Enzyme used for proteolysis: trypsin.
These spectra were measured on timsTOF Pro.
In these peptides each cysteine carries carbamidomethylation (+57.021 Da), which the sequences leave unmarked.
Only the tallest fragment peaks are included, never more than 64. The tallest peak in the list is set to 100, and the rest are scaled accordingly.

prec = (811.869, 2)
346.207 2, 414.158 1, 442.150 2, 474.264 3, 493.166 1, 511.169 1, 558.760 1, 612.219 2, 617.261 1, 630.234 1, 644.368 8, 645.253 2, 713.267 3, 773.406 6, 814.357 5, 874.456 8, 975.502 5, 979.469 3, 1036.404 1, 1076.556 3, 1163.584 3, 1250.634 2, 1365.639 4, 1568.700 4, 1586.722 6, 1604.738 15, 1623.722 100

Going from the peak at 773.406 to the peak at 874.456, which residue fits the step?
Gap: 101.050 | Match: threonine (T) | Residue mass: 101.048

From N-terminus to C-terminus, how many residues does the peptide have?
Residues: 16.

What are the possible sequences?
EQDSSTTTEGLGAAQK
How sure: near certain, 99%

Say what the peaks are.
346.207 → y3
442.150 → b4-H2O
474.264 → y5
630.234 → b6-H2O
644.368 → y7
773.406 → y8
874.456 → y9
975.502 → y10
1036.404 → b10
1076.556 → y11
1163.584 → y12
1365.639 → y14